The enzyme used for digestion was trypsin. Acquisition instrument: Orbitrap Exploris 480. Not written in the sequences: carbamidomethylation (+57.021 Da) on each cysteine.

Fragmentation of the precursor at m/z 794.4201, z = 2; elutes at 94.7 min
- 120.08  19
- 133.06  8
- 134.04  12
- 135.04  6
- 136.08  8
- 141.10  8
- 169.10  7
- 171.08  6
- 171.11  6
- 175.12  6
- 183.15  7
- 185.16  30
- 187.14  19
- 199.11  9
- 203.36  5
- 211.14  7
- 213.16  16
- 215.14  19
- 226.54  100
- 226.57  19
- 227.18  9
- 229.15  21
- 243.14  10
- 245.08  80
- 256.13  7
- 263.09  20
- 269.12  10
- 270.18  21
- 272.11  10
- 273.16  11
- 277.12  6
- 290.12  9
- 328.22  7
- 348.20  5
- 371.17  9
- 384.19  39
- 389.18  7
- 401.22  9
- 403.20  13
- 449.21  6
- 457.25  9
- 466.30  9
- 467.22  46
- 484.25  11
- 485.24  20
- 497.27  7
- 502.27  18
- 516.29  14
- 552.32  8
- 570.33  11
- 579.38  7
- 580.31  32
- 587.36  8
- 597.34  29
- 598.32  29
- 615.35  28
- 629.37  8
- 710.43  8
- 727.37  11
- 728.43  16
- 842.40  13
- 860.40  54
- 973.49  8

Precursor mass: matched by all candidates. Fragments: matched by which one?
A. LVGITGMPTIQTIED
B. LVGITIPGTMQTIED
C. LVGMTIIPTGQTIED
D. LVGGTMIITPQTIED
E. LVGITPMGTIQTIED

Option C, LVGMTIIPTGQTIED. Matching b and y ions: 4 for A, 4 for B, 10 for C, 4 for D and 4 for E.

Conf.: confident, 99%
Peak labels:
ion	m/z
y1	134.04
y2	263.09
y8	860.40
y9	973.49
b2	213.16
b3	270.18
b4	401.22
b5	502.27
b6	615.35
b7	728.43
y2-18	245.08
b5-18	484.25
b6-18	597.34
b7-18	710.43
a2	185.16
internal-GMT-18	272.11
internal-GMT	290.12
internal-TII	328.22
internal-PTGQ	384.19
internal-VGMT	389.18
internal-GMTI	403.20
internal-PTGQTI	598.32